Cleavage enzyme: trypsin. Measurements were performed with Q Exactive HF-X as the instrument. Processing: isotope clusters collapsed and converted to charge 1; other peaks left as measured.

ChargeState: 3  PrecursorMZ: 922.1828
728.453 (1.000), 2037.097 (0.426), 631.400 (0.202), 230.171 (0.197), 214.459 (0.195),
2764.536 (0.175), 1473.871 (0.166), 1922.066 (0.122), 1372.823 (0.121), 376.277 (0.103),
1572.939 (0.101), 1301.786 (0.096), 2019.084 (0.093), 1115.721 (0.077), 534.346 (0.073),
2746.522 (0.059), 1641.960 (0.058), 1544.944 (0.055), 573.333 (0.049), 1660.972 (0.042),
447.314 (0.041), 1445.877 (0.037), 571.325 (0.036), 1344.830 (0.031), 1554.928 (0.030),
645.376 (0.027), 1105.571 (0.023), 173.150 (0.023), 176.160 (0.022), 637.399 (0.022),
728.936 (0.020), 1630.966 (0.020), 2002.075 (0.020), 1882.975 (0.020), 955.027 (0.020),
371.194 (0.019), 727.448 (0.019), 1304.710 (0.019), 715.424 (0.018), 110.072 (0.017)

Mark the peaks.
whole tag 230.17, y1 376.28, y2 447.31, y3 534.35, y4 631.40, b4 645.38, y5 728.45, y8 1105.57, b6 1115.72, b8 1301.79, a9 1344.83, b9 1372.82, a10 1445.88, b10 1473.87, a11 1544.94, b11-H2O 1554.93, b11 1572.94, b12-H2O 1641.96, b14 1922.07, b15-H2O 2019.08, b15 2037.10, p 2764.54

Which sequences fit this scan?
ETGK(+229.16)LK(+229.16)GEATVSFDDPPSAK(+229.16) [99%]

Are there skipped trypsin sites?
Count: 2. Location: after K4 and K6.